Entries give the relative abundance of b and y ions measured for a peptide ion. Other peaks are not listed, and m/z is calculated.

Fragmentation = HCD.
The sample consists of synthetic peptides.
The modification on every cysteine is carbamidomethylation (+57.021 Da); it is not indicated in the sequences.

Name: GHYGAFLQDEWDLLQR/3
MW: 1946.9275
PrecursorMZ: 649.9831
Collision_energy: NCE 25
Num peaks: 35
175.119 210 y1
195.088 80 b2
265.176 10 y4^2
303.178 360 y2
317.143 30 b6^2
358.151 50 b3
373.685 250 b7^2
415.172 20 b4
415.730 160 y6^2
416.262 490 y3
437.714 90 b8^2
480.251 10 y7^2
486.210 170 b5
495.227 130 b9^2
529.346 420 y4
537.764 20 y8^2
559.749 90 b10^2
601.794 80 y9^2
633.278 839 b6
644.373 999 y5
652.788 80 b11^2
658.336 20 y10^2
710.302 100 b12^2
746.362 609 b7
766.844 70 b13^2
823.386 20 b14^2
830.452 839 y6
874.421 220 b8
887.415 10 b15^2
959.495 200 y7
989.448 150 b9
1074.521 519 y8
1118.490 280 b10
1202.580 60 y9
1419.596 30 b12

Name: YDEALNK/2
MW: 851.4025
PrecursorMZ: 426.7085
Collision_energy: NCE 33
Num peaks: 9
147.113 310 y1
261.156 999 y2
279.098 360 b2
374.240 390 y3
408.140 90 b3
445.277 410 y4
479.177 40 b4
574.320 490 y5
689.346 799 y6

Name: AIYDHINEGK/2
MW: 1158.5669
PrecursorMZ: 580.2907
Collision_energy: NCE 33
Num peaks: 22
147.113 250 y1
185.128 410 b2
204.134 519 y2
333.177 100 y3
348.192 30 b3
349.185 310 y6^2
406.698 170 y7^2
414.206 10 b7^2
447.220 579 y4
463.219 20 b4
488.230 619 y8^2
544.772 230 y9^2
560.304 440 y5
600.278 230 b5
697.363 579 y6
713.362 140 b6
812.390 509 y7
827.405 90 b7
956.447 80 b8
975.453 999 y8
1013.469 40 b9
1088.537 30 y9

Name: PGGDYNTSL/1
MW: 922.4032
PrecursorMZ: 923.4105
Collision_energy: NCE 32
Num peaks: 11
155.081 60 b2
212.103 140 b3
219.134 20 y2
320.182 30 y3
327.130 999 b4
490.193 529 b5
597.288 20 y5
604.236 420 b6
705.284 170 b7
792.316 90 b8
826.358 10 y8

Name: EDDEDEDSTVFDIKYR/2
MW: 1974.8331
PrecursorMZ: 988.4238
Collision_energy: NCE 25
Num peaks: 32
175.119 250 y1
245.077 240 b2
338.182 400 y2
360.104 240 b3
466.277 659 y3
489.146 190 b4
564.806 70 y9^2
579.361 899 y4
604.173 330 b5
622.320 80 y10^2
686.841 270 y11^2
694.388 480 y5
733.216 180 b6
744.354 310 y12^2
808.876 549 y13^2
841.457 999 y6
848.243 360 b7
866.389 939 y14^2
923.903 280 y15^2
935.275 110 b8
940.525 500 y7
1036.323 110 b9
1041.573 420 y8
1128.605 819 y9
1135.391 150 b10
1243.632 500 y10
1282.459 70 b11
1372.674 250 y11
1397.486 180 b12
1487.701 210 y12
1510.570 60 b13
1801.729 60 b15

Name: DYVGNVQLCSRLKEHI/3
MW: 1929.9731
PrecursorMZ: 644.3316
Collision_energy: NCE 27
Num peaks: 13
269.161 40 y2
279.098 370 b2
378.166 70 b3
398.203 20 y3
435.187 10 b4
521.777 20 y8^2
578.319 40 y9^2
642.348 140 y10^2
648.299 10 b6
691.882 90 y11^2
748.904 120 y12^2
777.414 999 y13^2
826.949 549 y14^2